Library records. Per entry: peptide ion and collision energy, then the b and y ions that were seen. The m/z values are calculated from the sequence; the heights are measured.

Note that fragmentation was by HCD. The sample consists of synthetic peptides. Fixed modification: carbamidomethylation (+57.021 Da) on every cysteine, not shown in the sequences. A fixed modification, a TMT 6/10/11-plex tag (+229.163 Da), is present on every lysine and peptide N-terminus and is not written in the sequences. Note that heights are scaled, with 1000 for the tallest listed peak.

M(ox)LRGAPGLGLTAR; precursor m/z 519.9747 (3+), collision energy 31
175.119 (1000) "y1";
246.156 (50) "y2";
323.699 (160) "b3^2+";
347.204 (130) "y3";
352.210 (30) "b4^2+";
377.206 (60) "b1";
387.728 (140) "b5^2+";
392.737 (570) "y8^2+";
436.255 (30) "b6^2+";
460.288 (80) "y4";
517.309 (530) "y5";
521.307 (160) "b8^2+";
534.817 (210) "y11^2+";
549.818 (260) "b9^2+";
591.359 (330) "y12^2+";
606.360 (310) "b10^2+";
630.393 (140) "y6";
646.391 (50) "b3";
656.884 (410) "b11^2+";
687.415 (320) "y7";
692.403 (300) "b12^2+";
703.412 (60) "b4";
784.468 (570) "y8";
855.505 (70) "y9";
912.526 (240) "y10"

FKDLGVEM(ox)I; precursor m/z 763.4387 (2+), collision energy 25
279.137 (230) "y2";
377.239 (70) "b1";
408.180 (150) "y3";
481.807 (140) "b4^2+";
507.248 (30) "y4";
510.318 (120) "b5^2+";
559.852 (410) "b6^2+";
564.270 (40) "y5";
624.374 (1000) "b7^2+";
677.354 (300) "y6";
697.891 (950) "b8^2+";
734.497 (60) "b2";
792.381 (30) "y7";
849.523 (370) "b3";
962.608 (50) "b4";
1019.629 (30) "b5";
1118.697 (130) "b6";
1247.740 (70) "b7"

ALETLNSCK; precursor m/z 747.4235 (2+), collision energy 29
301.207 (830) "b1";
376.276 (410) "y1";
414.291 (670) "b2";
536.306 (270) "y2";
543.334 (870) "b3";
623.338 (510) "y3";
644.382 (400) "b4";
737.381 (910) "y4";
757.466 (580) "b5";
850.465 (430) "y5";
871.509 (390) "b6";
951.513 (1000) "y6";
958.541 (170) "b7";
1080.556 (630) "y7";
1118.571 (160) "b8";
1193.640 (700) "y8"

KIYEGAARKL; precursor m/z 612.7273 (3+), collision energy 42
294.218 (310) "b1^2+";
350.760 (210) "b2^2+";
422.782 (1000) "y6^2+";
432.291 (280) "b3^2+";
489.360 (390) "y2";
496.813 (290) "b4^2+";
525.323 (200) "b5^2+";
560.842 (180) "b6^2+";
568.835 (90) "y8^2+";
587.428 (420) "b1";
596.361 (140) "b7^2+";
625.377 (120) "y9^2+";
674.411 (180) "b8^2+";
700.512 (160) "b2";
787.535 (40) "y5";
844.557 (270) "y6";
863.576 (120) "b3";
973.599 (100) "y7";
992.618 (240) "b4";
1136.662 (210) "y8";
1191.714 (70) "b7";
1249.747 (160) "y9"

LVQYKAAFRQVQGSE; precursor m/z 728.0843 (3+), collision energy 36
148.060 (510) "y1";
235.092 (380) "y2";
292.114 (100) "y3";
343.254 (1000) "b1";
420.173 (170) "y4";
442.323 (530) "b2";
519.241 (20) "y5";
545.855 (520) "b5^2+";
570.381 (340) "b3";
581.373 (370) "b6^2+";
616.892 (560) "b7^2+";
647.299 (20) "y6";
690.426 (270) "b8^2+";
725.404 (100) "y11^2+";
733.445 (80) "b4";
768.477 (150) "b9^2+";
803.401 (40) "y7";
806.936 (110) "y12^2+";
832.506 (70) "b10^2+";
870.965 (200) "y13^2+";
882.040 (90) "b11^2+";
920.499 (300) "y14^2+";
946.070 (80) "b12^2+";
950.469 (70) "y8";
974.580 (50) "b13^2+";
1018.096 (20) "b14^2+";
1021.506 (90) "y9";
1092.543 (110) "y10"

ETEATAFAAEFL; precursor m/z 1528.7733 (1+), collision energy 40
359.213 (680) "b1";
460.260 (390) "b2";
589.303 (1000) "b3";
660.340 (730) "b4";
761.388 (600) "b5";
832.425 (330) "b6";
979.493 (130) "b7";
1050.531 (50) "b8"

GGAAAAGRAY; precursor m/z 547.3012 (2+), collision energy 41
182.081 (340) "y1";
253.118 (130) "y2";
287.192 (90) "b1";
344.213 (60) "b2";
415.250 (280) "b3";
421.246 (290) "b8^2+";
486.287 (600) "b4";
557.324 (1000) "b5";
608.315 (120) "y6";
628.362 (390) "b6";
679.352 (100) "y7";
685.383 (240) "b7";
807.411 (180) "y9"

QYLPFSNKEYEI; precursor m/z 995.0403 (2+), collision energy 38
358.229 (860) "b1";
521.292 (1000) "b2";
634.376 (680) "b3";
718.919 (50) "b8^2+";
731.429 (50) "b4";
783.440 (150) "b9^2+";
864.972 (60) "b10^2+";
878.497 (50) "b5";
910.508 (110) "y5";
929.493 (70) "b11^2+";
965.529 (40) "b6";
1024.551 (60) "y6";
1079.572 (60) "b7";
1111.583 (130) "y7";
1258.652 (40) "y8";
1355.704 (590) "y9";
1468.788 (80) "y10"

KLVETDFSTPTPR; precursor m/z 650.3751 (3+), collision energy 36
175.119 (100) "y1";
272.172 (60) "y2";
294.218 (190) "b1^2+";
350.760 (240) "b2^2+";
400.294 (270) "b3^2+";
464.815 (340) "b4^2+";
470.272 (150) "y4";
515.339 (70) "b5^2+";
571.320 (60) "y5";
572.853 (1000) "b6^2+";
646.387 (160) "b7^2+";
658.352 (160) "y6";
689.903 (170) "b8^2+";
740.427 (120) "b9^2+";
805.420 (350) "y7";
920.447 (100) "y8";
1021.495 (150) "y9";
1150.537 (120) "y10"

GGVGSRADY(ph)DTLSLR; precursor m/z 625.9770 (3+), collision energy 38
175.119 (930) "y1";
287.192 (50) "b1";
288.203 (150) "y2";
344.213 (110) "b2";
372.222 (550) "b6^2+";
375.235 (310) "y3";
407.740 (120) "b7^2+";
443.282 (270) "b3";
465.254 (1000) "b8^2+";
488.319 (170) "y4";
500.303 (250) "b4";
531.729 (20) "y8^2+";
567.247 (20) "y9^2+";
586.769 (120) "b9^2+";
587.335 (210) "b5";
589.367 (770) "y5";
644.282 (910) "b10^2+";
645.298 (170) "y10^2+";
688.814 (30) "y11^2+";
694.806 (360) "b11^2+";
704.394 (170) "y6";
717.325 (50) "y12^2+";
751.348 (140) "b12^2+";
794.864 (170) "b13^2+";
795.370 (120) "y14^2+";
851.406 (120) "b14^2+";
947.423 (230) "y7";
1062.450 (140) "y8";
1133.487 (140) "y9"

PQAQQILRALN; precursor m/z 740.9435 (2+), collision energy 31
133.061 (66) "y1";
246.145 (53) "y2";
317.182 (13) "y3";
455.282 (171) "b2";
473.283 (92) "y4";
526.319 (145) "b3";
582.856 (460) "b8^2+";
586.367 (66) "y5";
618.375 (421) "b9^2+";
654.377 (132) "b4";
674.917 (1000) "b10^2+";
699.451 (53) "y6";
782.436 (197) "b5";
827.510 (53) "y7";
895.520 (158) "b6";
955.568 (66) "y8";
1008.604 (79) "b7";
1026.605 (66) "y9";
1154.664 (26) "y10";
1235.742 (13) "b9"

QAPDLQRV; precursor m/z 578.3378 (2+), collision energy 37
118.086 (22) "y1";
274.187 (43) "y2";
358.229 (391) "b1";
402.246 (22) "y3";
429.266 (370) "b2";
515.330 (685) "y4";
519.798 (141) "b7^2+";
526.319 (11) "b3";
630.357 (11) "y5";
641.346 (1000) "b4";
727.410 (174) "y6";
754.430 (185) "b5";
798.447 (185) "y7";
882.488 (120) "b6"

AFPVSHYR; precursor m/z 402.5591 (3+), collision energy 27
175.119 (50) "y1";
238.124 (90) "y3^2+";
281.640 (100) "y4^2+";
301.207 (80) "b1";
338.182 (90) "y2";
379.701 (40) "y6^2+";
448.276 (1000) "b2";
475.241 (150) "y3";
562.273 (600) "y4";
644.397 (70) "b4";
661.342 (70) "y5";
731.429 (30) "b5";
758.394 (20) "y6"